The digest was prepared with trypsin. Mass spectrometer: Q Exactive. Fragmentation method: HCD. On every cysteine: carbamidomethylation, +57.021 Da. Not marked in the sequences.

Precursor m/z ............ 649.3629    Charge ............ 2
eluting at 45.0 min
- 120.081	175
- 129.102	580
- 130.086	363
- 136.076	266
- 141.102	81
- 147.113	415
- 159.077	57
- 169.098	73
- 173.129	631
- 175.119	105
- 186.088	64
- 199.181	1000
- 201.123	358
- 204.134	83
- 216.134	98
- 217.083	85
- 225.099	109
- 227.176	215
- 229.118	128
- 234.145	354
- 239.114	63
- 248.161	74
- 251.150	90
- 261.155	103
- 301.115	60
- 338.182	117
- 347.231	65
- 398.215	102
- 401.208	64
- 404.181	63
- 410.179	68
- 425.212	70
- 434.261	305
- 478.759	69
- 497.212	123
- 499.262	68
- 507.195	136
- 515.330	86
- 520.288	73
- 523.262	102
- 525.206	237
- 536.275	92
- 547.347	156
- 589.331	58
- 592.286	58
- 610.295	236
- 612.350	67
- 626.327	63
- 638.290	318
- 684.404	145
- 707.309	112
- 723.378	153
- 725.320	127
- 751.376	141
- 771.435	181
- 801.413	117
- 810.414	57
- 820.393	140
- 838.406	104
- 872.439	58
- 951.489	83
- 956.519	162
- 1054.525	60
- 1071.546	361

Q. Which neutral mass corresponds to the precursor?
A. Taking the proton mass 1.00728 off the m/z and then multiplying by 2 gives 1296.711 Da.

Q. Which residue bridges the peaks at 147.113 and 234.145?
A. Gap of 87.032 observed, consistent with residue mass 87.032 for serine (S).

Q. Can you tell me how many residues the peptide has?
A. Its length is 12 residues.

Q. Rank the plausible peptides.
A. {"LLDGQSHISLSK": 0.99}

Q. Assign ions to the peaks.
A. 147.113 (y1); 234.145 (y2); 347.231 (y3); 434.261 (y4); 547.347 (y5); 684.404 (y6); 771.435 (y7); 956.519 (y9); 478.759 (y9^2); 1071.546 (y10); 536.275 (y10^2); 227.176 (b2); 751.376 (b7); 951.489 (b9); 129.102 (y1-H2O); 130.086 (y1-NH3); 216.134 (y2-H2O); 1054.525 (y10-NH3); 199.181 (a2); 723.378 (a7); 173.129 (int IS-CO); 186.088 (int GQ); 201.123 (int IS); 225.099 (int SH); 229.118 (int LD); 251.150 (int HI); 301.115 (int DGQ); 338.182 (int SHI); 410.179 (int GQSH); 425.212 (int SHIS)

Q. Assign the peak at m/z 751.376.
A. m/z 751.376, ion b7, the first 7 residues (LLDGQSH), charge 1+.

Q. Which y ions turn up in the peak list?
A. y1, y2, y3, y4, y5, y6, y7, y9 and y10.